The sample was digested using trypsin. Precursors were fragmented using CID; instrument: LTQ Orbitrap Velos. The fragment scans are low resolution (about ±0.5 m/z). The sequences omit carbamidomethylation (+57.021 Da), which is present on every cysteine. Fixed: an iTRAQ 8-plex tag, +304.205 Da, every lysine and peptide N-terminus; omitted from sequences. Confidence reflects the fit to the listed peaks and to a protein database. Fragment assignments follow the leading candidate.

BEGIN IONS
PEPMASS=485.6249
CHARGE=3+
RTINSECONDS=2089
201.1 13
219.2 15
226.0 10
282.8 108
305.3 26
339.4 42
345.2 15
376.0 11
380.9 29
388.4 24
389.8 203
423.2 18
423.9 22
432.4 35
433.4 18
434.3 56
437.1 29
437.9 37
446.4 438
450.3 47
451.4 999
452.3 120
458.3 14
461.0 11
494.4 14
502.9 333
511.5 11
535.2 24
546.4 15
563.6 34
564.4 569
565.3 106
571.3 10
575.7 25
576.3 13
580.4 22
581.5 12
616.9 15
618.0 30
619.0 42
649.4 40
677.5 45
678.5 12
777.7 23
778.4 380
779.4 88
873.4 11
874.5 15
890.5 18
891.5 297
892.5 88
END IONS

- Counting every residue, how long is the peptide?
  The peptide is 7 residues long.

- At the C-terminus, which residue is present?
  Lysine, symbol K.

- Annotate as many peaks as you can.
  y1	451.4
y2	564.4
y2++	282.8
y3	677.5
y3++	339.4
b1	434.3
b2	535.2
b3	649.4
b4	778.4
b4++	389.8
b5	891.5
b5++	446.4
b6++	502.9
b4-H2O++	380.9
y1 M+1	452.3
y2 M+1	565.3
y3 M+1	678.5
b4 M+1	779.4
b5 M+1	892.5

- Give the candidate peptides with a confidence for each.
  ETNELLK
Confidence: 85%
Competing matches: something else (prob. 15%)

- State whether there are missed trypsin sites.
  No site was missed.

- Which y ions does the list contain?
  y1, y2 and y3.

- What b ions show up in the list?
  b1, b2, b3, b4, b5 and b6.

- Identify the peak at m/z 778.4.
  m/z 778.4 is identified as b4, representing the first 4 residues (ETNE), charge 1+.